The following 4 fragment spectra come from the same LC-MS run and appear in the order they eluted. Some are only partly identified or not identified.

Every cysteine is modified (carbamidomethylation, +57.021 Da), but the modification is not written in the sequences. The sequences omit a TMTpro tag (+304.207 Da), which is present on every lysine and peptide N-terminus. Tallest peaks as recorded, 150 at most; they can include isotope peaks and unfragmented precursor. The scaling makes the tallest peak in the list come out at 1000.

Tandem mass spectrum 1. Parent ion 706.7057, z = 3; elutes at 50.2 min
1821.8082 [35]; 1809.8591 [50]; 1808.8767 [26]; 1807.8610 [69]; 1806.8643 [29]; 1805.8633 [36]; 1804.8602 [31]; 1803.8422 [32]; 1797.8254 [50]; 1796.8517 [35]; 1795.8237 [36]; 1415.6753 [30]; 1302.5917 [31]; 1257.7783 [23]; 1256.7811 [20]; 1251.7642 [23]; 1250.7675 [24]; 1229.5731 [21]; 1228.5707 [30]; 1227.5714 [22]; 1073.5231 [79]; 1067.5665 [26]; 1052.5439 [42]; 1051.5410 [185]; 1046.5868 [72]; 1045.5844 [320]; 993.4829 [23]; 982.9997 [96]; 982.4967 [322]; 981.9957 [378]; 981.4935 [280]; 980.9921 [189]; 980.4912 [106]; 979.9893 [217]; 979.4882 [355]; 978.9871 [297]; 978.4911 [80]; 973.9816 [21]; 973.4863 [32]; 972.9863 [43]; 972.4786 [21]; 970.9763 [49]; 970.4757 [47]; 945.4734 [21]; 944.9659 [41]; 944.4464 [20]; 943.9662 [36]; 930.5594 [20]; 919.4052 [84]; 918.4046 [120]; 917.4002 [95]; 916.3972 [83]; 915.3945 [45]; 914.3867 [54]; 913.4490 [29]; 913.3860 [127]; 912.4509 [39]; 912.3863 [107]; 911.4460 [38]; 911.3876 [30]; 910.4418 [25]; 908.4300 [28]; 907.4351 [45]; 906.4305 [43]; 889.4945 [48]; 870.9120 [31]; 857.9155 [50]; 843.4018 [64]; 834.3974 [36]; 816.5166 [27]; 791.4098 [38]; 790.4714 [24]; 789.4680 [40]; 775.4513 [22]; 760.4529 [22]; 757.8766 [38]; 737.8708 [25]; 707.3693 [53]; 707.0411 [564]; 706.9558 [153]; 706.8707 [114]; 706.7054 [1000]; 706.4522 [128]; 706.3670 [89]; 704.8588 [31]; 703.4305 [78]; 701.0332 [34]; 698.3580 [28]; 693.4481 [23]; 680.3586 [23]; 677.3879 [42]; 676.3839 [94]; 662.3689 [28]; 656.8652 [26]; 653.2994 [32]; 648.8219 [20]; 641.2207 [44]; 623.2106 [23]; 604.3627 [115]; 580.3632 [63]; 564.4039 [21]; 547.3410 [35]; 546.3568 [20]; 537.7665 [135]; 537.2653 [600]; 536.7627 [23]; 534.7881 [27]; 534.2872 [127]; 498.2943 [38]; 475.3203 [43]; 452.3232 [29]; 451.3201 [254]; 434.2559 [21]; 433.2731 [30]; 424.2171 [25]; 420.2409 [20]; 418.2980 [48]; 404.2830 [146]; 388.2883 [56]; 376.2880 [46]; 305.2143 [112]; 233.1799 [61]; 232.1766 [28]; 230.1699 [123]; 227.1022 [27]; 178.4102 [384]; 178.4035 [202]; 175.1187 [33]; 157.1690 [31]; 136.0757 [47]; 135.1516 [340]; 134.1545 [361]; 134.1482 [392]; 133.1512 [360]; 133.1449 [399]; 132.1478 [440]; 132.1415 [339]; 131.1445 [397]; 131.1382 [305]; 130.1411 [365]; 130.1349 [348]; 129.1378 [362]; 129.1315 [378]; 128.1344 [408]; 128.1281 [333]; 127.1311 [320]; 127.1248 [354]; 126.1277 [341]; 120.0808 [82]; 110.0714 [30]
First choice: VAEVLNDPENMEK, carrying a sodium ion in place of a proton (+21.982 Da) at an undetermined site
Confidence: probable
Runners-up: none found
Interpreted peaks: y(1) at 451.32 | y(2) at 580.36 | y(6) at 1073.52 | y(6) 2+ at 537.27 | y(8) at 1302.59 | y(9) at 1415.68 | y(10) 2+ at 757.88 | y(12) 2+ at 857.92 | b(1) at 404.28 | b(2) at 475.32 | b(3) at 604.36 | b(4) at 703.43 | b(5) at 816.52 | b(6) at 930.56 | b(7) at 1045.58 | a(1) at 376.29 | precursor-NH3 3+ at 701.03 | precursor 3+ at 706.71 | int. PE[Cation:Na]NME at 623.21 | cleaved tag at 305.21 | reporter at 126.13 | reporter at 127.12 | reporter at 127.13 | reporter at 128.13 | reporter at 128.13 | reporter at 129.13 | reporter at 129.14 | reporter at 130.13 | reporter at 130.14 | reporter at 131.14 | reporter at 131.14 | reporter at 132.14 | reporter at 132.15 | reporter at 133.14 | reporter at 133.15 | reporter at 134.15 | reporter at 134.15 | reporter at 135.15 | y(1) M+1 at 452.32 | y(6) 2+ M+1 at 537.77 | precursor 3+ M+1 at 707.04 | precursor 3+ M+2 at 707.37 | b(7) M+1 at 1046.59

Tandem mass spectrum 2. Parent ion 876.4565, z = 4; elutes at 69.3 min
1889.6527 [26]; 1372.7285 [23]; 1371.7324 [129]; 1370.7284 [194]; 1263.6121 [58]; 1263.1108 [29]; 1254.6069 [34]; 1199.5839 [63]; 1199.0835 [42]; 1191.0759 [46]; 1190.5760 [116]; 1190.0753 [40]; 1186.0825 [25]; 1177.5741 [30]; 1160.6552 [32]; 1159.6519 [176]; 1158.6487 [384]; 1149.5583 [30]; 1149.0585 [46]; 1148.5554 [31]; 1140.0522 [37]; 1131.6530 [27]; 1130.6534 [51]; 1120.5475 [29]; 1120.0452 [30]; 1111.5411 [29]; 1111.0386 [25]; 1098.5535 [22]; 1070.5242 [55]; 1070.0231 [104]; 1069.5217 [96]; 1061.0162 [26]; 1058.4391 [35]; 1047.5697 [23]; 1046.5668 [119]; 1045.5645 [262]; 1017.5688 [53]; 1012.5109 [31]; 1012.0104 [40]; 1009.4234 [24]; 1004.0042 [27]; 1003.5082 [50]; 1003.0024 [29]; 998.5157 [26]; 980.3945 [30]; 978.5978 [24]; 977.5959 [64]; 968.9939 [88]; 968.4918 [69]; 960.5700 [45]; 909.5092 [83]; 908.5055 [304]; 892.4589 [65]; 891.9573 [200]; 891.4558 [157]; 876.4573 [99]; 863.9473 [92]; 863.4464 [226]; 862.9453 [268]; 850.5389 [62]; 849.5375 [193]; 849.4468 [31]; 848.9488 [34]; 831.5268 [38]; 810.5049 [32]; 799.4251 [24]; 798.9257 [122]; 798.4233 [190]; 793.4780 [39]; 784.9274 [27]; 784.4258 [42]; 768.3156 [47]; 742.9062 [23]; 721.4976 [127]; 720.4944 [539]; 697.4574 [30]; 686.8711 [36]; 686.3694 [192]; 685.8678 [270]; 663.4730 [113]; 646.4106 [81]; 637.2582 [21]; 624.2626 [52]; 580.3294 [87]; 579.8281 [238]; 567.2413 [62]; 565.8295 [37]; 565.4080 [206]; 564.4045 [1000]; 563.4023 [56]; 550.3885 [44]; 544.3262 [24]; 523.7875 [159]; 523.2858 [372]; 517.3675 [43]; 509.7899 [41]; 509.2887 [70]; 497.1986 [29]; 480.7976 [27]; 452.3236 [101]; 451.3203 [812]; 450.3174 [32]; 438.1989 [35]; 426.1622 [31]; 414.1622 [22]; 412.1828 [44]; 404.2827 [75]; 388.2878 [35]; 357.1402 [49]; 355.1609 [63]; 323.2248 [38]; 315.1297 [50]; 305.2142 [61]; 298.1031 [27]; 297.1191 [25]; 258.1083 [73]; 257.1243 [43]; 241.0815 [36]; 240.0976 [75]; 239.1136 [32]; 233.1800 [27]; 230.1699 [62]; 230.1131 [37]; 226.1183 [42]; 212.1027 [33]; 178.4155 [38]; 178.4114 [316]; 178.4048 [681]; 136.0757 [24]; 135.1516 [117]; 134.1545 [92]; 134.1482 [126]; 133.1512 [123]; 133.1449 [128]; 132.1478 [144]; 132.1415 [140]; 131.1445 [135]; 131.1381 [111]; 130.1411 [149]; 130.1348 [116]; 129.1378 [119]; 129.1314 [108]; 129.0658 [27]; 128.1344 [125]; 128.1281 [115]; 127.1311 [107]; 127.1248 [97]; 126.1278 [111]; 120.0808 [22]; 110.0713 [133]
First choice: VLEFDHLPDPQEGPGSDTGTQQEGVLK with an M+1 precursor
Confidence: confident
Runners-up: none found
Mods: only the fixed ones
Chemical formula: C141[13C]14H243N35[15N]4O52
Interpreted peaks: y(1) at 451.32 | y(2) at 564.40 | y(3) at 663.47 | y(4) at 720.49 | y(5) at 849.54 | y(6) at 977.60 | b(1) at 404.28 | b(2) at 517.37 | b(3) at 646.41 | b(4) at 793.48 | b(5) at 908.51 | b(6) at 1045.56 | b(6) 2+ at 523.29 | b(7) at 1158.65 | b(7) 2+ at 579.83 | b(9) at 1370.73 | b(9) 2+ at 685.87 | b(11) 2+ at 798.42 | b(12) 2+ at 862.95 | b(13) 2+ at 891.46 | b(15) 2+ at 968.49 | b(16) 2+ at 1012.01 | b(17) 2+ at 1069.52 | b(18) 2+ at 1120.05 | b(19) 2+ at 1148.56 | b(20) 2+ at 1199.08 | b(21) 2+ at 1263.11 | y(5)-H2O at 831.53 | y(6)-NH3 at 960.57 | y(7)-H2O 2+ at 544.33 | b(16)-H2O 2+ at 1003.00 | b(17)-NH3 2+ at 1061.02 | b(18)-H2O 2+ at 1111.04 | b(19)-NH3 2+ at 1140.05 | b(20)-H2O 2+ at 1190.08 | b(20)-NH3 2+ at 1190.58 | b(21)-NH3 2+ at 1254.61 | a(6) at 1017.57 | a(7) at 1130.65 | int. GPG at 212.10 | int. PQ at 226.12 | int. TQ at 230.11 | int. QE-H2O at 240.10 | int. QQ at 257.12 | int. QE at 258.11 | int. QEG-H2O at 297.12 | int. QEG at 315.13 | int. PQE at 355.16 | int. PGSD at 357.14 | int. PQEG at 412.18 | int. PDPQ at 438.20 | int. PDPQE at 567.24 | int. PDPQEG at 624.26 | Imm-H at 110.07 | Imm-F at 120.08 | cleaved tag at 305.21 | reporter at 126.13 | reporter at 127.12 | reporter at 127.13 | reporter at 128.13 | reporter at 128.13 | reporter at 129.13 | reporter at 129.14 | reporter at 130.13 | reporter at 130.14 | reporter at 131.14 | reporter at 131.14 | reporter at 132.14 | reporter at 132.15 | reporter at 133.14 | reporter at 133.15 | reporter at 134.15 | reporter at 134.15 | reporter at 135.15 | y(1) M+1 at 452.32 | b(6) 2+ M+1 at 523.79 | y(2) M+1 at 565.41 | b(7) 2+ M+1 at 580.33 | b(9) 2+ M+1 at 686.37 | b(9) 2+ M+2 at 686.87 | y(4) M+1 at 721.50 | b(11) 2+ M+1 at 798.93 | b(11) 2+ M+2 at 799.43 | y(5) M+1 at 850.54 | b(12) 2+ M+1 at 863.45 | b(12) 2+ M+2 at 863.95 | b(13) 2+ M+1 at 891.96 | b(13) 2+ M+2 at 892.46 | b(5) M+1 at 909.51 | b(15) 2+ M+1 at 968.99 | y(6) M+1 at 978.60 | b(16)-H2O 2+ M+1 at 1003.51 | b(16)-H2O 2+ M+2 at 1004.00 | b(16) 2+ M+1 at 1012.51 | b(6) M+1 at 1046.57 | b(6) M+2 at 1047.57 | b(17) 2+ M+1 at 1070.02 | b(17) 2+ M+2 at 1070.52 | b(18)-H2O 2+ M+1 at 1111.54 | b(18) 2+ M+1 at 1120.55 | a(7) M+1 at 1131.65 | b(19) 2+ M+1 at 1149.06 | b(19) 2+ M+2 at 1149.56 | b(7) M+1 at 1159.65 | b(7) M+2 at 1160.66 | b(20)-NH3 2+ M+1 at 1191.08 | b(20) 2+ M+1 at 1199.58 | b(21) 2+ M+1 at 1263.61 | b(9) M+1 at 1371.73 | b(9) M+2 at 1372.73

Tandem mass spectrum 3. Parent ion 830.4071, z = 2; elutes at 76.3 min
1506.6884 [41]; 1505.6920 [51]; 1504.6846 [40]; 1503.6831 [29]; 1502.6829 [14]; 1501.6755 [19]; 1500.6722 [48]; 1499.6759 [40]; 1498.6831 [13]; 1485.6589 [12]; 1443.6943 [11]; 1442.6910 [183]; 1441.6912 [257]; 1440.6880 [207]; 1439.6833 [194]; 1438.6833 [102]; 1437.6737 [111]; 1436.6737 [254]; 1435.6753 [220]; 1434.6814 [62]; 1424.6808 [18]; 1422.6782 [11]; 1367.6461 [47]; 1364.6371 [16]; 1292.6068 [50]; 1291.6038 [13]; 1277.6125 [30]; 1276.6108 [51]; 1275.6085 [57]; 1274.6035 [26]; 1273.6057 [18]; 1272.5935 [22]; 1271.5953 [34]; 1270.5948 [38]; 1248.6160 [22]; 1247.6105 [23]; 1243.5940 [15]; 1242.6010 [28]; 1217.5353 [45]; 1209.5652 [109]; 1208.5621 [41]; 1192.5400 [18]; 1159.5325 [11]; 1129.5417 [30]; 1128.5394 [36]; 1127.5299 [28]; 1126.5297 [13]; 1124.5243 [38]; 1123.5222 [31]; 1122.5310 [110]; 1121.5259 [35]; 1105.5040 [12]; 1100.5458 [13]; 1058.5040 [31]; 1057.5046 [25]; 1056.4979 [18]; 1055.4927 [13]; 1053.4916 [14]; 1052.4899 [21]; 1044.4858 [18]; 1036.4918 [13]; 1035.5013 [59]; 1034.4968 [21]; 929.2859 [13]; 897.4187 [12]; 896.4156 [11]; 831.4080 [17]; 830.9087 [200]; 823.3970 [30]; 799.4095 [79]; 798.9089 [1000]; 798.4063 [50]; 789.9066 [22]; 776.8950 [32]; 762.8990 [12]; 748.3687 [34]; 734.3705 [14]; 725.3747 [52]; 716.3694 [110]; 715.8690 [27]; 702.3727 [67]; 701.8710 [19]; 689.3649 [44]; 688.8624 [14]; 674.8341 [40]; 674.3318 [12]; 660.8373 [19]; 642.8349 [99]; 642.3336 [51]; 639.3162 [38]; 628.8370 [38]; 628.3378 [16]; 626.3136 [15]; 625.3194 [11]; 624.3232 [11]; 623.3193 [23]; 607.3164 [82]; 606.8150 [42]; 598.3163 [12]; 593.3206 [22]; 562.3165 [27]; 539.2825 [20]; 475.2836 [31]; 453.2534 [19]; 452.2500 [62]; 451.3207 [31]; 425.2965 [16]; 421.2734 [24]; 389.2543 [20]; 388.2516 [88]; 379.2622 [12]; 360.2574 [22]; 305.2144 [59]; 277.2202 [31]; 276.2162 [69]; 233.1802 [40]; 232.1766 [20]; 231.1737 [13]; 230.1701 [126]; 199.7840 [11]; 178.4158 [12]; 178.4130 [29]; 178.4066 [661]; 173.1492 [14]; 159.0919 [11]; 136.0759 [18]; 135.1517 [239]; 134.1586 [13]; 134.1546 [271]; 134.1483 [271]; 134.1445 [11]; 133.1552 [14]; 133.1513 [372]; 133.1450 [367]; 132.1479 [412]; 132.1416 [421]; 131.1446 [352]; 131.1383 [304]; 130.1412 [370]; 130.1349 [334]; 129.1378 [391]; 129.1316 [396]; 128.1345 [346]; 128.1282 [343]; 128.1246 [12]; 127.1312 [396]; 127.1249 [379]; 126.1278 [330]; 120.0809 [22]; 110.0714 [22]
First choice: M[Oxidation]SSSEEESK, carrying a sodium ion in place of a proton (+21.982 Da) at an undetermined site
Confidence: unlikely
Runners-up: none found
Interpreted peaks: y(1) at 451.32 | y(6) at 1034.50 | y(7) at 1121.53 | y(8) at 1208.56 | b(1) at 452.25 | b(2) at 539.28 | b(3) at 626.31 | b(2)-CH4SO at 475.28 | b(3)-CH4SO at 562.32 | a(3) at 598.32 | precursor-CH4SO 2+ at 798.41 | cleaved tag at 305.21 | reporter at 126.13 | reporter at 127.12 | reporter at 127.13 | reporter at 128.12 | reporter at 128.13 | reporter at 128.13 | reporter at 129.13 | reporter at 129.14 | reporter at 130.13 | reporter at 130.14 | reporter at 131.14 | reporter at 131.14 | reporter at 132.14 | reporter at 132.15 | reporter at 133.15 | reporter at 133.15 | reporter at 133.16 | reporter at 134.14 | reporter at 134.15 | reporter at 134.15 | reporter at 134.16 | reporter at 135.15 | b(1) M+1 at 453.25

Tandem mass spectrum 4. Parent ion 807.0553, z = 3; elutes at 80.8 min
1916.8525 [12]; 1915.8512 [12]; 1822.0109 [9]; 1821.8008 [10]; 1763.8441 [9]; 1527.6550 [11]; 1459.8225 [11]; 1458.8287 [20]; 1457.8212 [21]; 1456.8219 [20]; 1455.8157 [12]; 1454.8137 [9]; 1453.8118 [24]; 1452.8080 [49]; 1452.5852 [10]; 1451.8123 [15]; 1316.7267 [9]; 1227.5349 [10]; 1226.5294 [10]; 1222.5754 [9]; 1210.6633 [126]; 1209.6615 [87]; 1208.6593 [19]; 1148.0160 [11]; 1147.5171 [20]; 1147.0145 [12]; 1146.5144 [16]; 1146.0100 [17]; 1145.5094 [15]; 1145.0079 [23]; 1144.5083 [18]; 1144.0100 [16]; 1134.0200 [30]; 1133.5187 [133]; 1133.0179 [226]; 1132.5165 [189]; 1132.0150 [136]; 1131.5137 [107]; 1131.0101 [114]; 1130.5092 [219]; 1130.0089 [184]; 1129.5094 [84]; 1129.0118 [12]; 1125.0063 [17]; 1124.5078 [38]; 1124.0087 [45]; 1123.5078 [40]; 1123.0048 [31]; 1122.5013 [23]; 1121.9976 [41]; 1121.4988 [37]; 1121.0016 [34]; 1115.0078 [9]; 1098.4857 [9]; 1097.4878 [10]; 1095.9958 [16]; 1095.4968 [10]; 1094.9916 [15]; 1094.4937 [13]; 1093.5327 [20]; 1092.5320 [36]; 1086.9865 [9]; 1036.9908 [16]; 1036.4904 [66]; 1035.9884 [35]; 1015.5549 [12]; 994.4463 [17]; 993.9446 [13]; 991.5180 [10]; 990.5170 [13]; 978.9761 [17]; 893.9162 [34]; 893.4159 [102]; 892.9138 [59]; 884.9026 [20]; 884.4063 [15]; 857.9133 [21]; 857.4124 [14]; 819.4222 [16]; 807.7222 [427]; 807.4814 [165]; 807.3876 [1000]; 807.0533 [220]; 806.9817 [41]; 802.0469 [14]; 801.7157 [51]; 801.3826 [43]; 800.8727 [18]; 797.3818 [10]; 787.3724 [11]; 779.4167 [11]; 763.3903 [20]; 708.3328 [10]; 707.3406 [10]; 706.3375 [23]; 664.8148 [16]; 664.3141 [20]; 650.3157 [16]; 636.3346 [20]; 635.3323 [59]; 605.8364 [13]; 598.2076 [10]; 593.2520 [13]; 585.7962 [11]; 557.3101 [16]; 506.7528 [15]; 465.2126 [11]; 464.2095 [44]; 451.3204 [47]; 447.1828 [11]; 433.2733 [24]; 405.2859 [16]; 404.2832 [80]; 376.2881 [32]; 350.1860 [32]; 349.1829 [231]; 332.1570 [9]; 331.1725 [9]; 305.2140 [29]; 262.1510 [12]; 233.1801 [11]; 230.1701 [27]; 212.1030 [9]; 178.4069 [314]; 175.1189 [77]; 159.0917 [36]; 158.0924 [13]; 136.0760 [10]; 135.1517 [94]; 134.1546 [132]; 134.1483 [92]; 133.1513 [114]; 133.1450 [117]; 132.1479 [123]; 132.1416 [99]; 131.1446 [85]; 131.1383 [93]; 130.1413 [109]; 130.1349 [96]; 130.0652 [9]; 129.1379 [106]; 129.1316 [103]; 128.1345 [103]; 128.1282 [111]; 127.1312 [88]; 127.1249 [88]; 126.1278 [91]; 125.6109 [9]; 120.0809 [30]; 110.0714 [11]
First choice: QSDQINWESWLLEDSSR, carrying a sodium ion in place of a proton (+21.982 Da) at an undetermined site
Confidence: probable
Runners-up: none found
Interpreted peaks: y(1) at 175.12 | y(2) at 262.15 | y(3) at 349.18 | y(4) at 464.21 | y(5) at 593.25 | y(6) at 706.34 | y(7) at 819.42 | y(9) at 1092.53 | y(14) 2+ at 892.91 | y(16) 2+ at 993.94 | b(1) at 433.27 | b(3) at 635.33 | b(4) at 763.39 | b(6) at 990.52 | y(1)-NH3 at 158.09 | y(3)-H2O at 331.17 | y(3)-NH3 at 332.16 | y(4)-NH3 at 447.18 | y(10)-NH3 at 1226.53 | y(14)-NH3 2+ at 884.41 | precursor-NH3 3+ at 801.38 | precursor 3+ at 807.05 | Imm-W at 159.09 | cleaved tag at 305.21 | reporter at 126.13 | reporter at 127.12 | reporter at 127.13 | reporter at 128.13 | reporter at 128.13 | reporter at 129.13 | reporter at 129.14 | reporter at 130.13 | reporter at 130.14 | reporter at 131.14 | reporter at 131.14 | reporter at 132.14 | reporter at 132.15 | reporter at 133.15 | reporter at 133.15 | reporter at 134.15 | reporter at 134.15 | reporter at 135.15 | y(3) M+1 at 350.19 | y(4) M+1 at 465.21 | b(3) M+1 at 636.33 | y(6) M+1 at 707.34 | precursor-NH3 3+ M+1 at 801.72 | precursor-NH3 3+ M+2 at 802.05 | y(14)-NH3 2+ M+1 at 884.90 | y(14) 2+ M+1 at 893.42 | y(14) 2+ M+2 at 893.92 | b(6) M+1 at 991.52 | y(16) 2+ M+1 at 994.45 | y(9) M+1 at 1093.53 | y(10)-NH3 M+1 at 1227.53

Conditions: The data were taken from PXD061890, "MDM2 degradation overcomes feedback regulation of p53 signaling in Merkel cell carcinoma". This sample is of Homo sapiens origin. Protein cleavage by trypsin. The instrument was Orbitrap Fusion Lumos, and the fragmentation method was HCD.